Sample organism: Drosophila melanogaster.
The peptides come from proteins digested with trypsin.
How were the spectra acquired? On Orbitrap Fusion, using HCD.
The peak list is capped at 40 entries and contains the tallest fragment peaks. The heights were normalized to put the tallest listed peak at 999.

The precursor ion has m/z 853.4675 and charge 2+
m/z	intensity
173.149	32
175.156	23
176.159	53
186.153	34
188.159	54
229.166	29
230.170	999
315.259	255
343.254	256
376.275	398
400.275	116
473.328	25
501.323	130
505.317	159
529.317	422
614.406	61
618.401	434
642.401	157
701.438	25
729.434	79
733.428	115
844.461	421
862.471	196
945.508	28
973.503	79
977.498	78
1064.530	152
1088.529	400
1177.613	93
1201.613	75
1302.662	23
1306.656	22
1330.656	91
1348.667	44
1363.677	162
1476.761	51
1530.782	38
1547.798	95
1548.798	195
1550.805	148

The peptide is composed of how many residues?
Residue count: 11.

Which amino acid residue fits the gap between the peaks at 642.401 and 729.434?
Peak-to-peak difference 87.033; matches serine (S), residue mass 87.032.

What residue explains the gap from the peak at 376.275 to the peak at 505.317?
The spacing comes out at 129.042. That corresponds to glutamate (E), residue mass 129.043.

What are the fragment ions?
mz,ion
376.275,y1 +K(+229.16)
505.317,y2 +E
618.401,y3 +L
733.428,y4 +D
862.471,y5 +E
977.498,y6 +D
1064.530,y7 +S
1177.613,y8 +L
1306.656,y9 +E
1363.677,y10 +G
343.254,b1 +(+229.16)-I
400.275,b2 +G
529.317,b3 +E
642.401,b4 +L
729.434,b5 +S
844.461,b6 +D
973.503,b7 +E
1088.529,b8 +D
1201.613,b9 +L
1330.656,b10 +E
315.259,a1
501.323,a3
614.406,a4
701.438,a5
945.508,a7
1302.662,a10
230.170,cleaved tag

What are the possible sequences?
(+229.16)-IGELSDEDLEK(+229.16)
Reliability: near certain, 99%

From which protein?
Dual specificity mitogen-activated protein kinase kinase dSOR1 (Dsor1, Q24324), residues 79 to 89.

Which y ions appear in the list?
y1, y2, y3, y4, y5, y6, y7, y8, y9 and y10.

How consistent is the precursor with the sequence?
Expected m/z 853.4666; deviation +1.0 ppm.

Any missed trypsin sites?
There are none.